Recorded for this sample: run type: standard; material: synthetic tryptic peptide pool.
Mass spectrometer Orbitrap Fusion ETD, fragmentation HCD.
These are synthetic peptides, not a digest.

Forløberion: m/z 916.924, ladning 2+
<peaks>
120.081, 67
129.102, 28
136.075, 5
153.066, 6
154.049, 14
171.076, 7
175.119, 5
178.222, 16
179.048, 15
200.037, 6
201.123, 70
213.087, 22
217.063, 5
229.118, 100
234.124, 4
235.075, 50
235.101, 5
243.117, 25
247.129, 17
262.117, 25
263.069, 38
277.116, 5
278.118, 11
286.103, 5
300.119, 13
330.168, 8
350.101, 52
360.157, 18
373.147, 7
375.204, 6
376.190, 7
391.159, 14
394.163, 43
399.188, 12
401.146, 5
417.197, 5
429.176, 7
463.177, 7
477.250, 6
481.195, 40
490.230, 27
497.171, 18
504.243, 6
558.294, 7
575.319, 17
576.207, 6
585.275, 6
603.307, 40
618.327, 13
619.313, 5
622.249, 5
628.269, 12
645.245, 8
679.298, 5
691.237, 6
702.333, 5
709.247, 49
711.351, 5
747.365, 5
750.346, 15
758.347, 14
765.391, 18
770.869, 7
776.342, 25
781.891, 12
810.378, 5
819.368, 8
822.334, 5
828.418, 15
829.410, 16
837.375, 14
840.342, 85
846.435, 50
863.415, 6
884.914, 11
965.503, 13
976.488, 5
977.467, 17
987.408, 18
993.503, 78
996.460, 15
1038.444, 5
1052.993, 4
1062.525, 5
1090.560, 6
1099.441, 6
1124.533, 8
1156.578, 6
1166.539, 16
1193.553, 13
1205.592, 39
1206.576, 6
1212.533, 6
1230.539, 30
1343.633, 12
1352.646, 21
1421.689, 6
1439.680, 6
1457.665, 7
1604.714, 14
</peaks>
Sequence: VEFNLKDFPDFSM(ox)DL
How sure: confident
Could also be: none found
Modified residues: oxidation on M13
Molecular formula: C84H121N17O27S
Explained intensity: 75%
Neutral mass: 1831.833 Da
Identified fragments:
247.129  y2 +DL
394.163  y3 +M(ox)
481.195  y4 +S
628.269  y5 +F
840.342  y7 +PD
987.408  y8 +F
1230.539  y10 +KD
1343.633  y11 +L
1457.665  y12 +N
1604.714  y13 +F
229.118  b2 +VE
376.190  b3 +F
490.230  b4 +N
603.307  b5 +L
846.435  b7 +KD
993.503  b8 +F
1090.560  b9 +P
1205.592  b10 +D
1352.646  b11 +F
1439.680  b12 +S
330.168  y3-CH4SO
417.197  y4-CH4SO
463.177  y4-H2O
679.298  y6-CH4SO
776.342  y7-CH4SO
822.334  y7-H2O
1038.444  y9-CH4SO
1166.539  y10-CH4SO
1212.533  y10-H2O
828.418  b7-H2O
829.410  b7-NH3
976.488  b8-NH3
1421.689  b12-H2O
711.351  b12-H2O 2+
201.123  a2
575.319  a5
965.503  a8
884.914  p-CH4SO 2+
213.087  internal PD
217.063  internal SM(ox)-H2O
234.124  internal FN-CO
235.075  internal SM(ox)
262.117  internal FN
263.069  internal M(ox)D
277.116  internal EF
350.101  internal SM(ox)D
360.157  internal DFP
373.147  internal EFN-H2O
375.204  internal FNL
391.159  internal EFN
497.171  internal DFSM(ox)
504.243  internal EFNL
709.247  internal PDFSM(ox)D
120.081  imm F
1206.576  b10 M+1